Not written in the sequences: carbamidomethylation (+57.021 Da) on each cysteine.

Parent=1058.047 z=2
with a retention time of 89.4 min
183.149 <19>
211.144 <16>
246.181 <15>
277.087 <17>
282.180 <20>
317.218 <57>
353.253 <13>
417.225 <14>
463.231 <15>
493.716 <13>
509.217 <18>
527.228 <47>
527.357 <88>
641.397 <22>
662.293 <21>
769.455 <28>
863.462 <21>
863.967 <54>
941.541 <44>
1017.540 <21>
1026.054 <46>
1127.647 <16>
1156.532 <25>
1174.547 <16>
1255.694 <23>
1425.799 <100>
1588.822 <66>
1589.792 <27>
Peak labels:
y(2)	246.181
y(3)	317.218
y(5)	527.357
y(6)	641.397
y(8)	769.455
y(10)	941.541
y(12)	1127.647
y(13)	1255.694
y(15)	1425.799
y(17)++	863.462
b(2)	277.087
b(4)	527.228
b(10)	1174.547
b(4)-CH4SO	463.231
b(4)-H2O	509.217
b(10)-H2O	1156.532
parent-CH4SO++	1026.054
internal PI-CO	183.149
internal PI	211.144
internal PIA	282.180
Match: EM(+15.99)IHYGLQSVTAGANPIAVK (prob. 99%)
Modifications: oxidation on M2
Intensity explained: 74%
Cleavages seen: 12 of 19
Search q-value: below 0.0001
Precursor neutral mass: 2114.079 Da
Order taken from the database: E1-M2, G6-L7, S9-V10, T11-A12, G13-A14, P16-I17, V19-K20

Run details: Sampled organism(s): Chlamydomonas reinhardtii. The sample: material: soluble secretome of mating gametes; extract: SDS-PAGE gel slice, tryptic digest. Digestion: trypsin. Instrument of acquisition: Orbitrap Fusion.